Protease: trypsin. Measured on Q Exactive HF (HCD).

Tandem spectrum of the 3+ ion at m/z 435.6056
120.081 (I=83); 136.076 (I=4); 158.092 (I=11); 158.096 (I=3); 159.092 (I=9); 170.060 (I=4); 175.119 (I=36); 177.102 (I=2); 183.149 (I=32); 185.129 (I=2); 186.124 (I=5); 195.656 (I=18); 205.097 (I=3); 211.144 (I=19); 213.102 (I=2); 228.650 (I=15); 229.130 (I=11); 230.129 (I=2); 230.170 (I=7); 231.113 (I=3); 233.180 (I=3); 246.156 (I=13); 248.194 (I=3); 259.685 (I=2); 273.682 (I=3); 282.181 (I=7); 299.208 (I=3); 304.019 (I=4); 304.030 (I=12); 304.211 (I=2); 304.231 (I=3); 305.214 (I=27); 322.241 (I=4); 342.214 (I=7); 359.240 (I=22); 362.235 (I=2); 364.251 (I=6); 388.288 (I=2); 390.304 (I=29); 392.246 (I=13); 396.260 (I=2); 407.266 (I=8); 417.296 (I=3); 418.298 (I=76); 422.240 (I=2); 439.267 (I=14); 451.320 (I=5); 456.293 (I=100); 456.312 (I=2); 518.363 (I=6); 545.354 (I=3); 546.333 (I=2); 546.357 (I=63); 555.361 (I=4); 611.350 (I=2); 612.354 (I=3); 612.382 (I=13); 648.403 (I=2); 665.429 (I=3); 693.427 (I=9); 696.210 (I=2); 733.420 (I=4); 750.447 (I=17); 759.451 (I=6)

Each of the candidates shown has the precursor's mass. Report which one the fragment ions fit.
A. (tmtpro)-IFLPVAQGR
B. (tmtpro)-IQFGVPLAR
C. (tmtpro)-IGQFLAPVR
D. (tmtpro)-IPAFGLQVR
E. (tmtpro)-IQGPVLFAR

Pick B, (tmtpro)-IQFGVPLAR.

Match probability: 0.99
Fragment annotation: y(1) 175.119 | y(2) 246.156 | y(3) 359.240 | y(4) 456.293 | y(4)²⁺ 228.650 | y(5) 555.361 | y(6) 612.382 | y(7) 759.451 | b(1) 418.298 | b(2) 546.357 | b(3) 693.427 | b(4) 750.447 | y(1)-NH3 158.092 | y(2)-NH3 229.130 | y(3)-NH3 342.214 | y(4)-NH3 439.267 | b(4)-NH3 733.420 | a(1) 390.304 | a(2) 518.363 | a(3) 665.429 | internal FG-CO 177.102 | internal PL-CO 183.149 | internal LA 185.129 | internal FG 205.097 | internal PL 211.144 | internal PLA 282.181 | Imm-F 120.081 | whole tag 305.214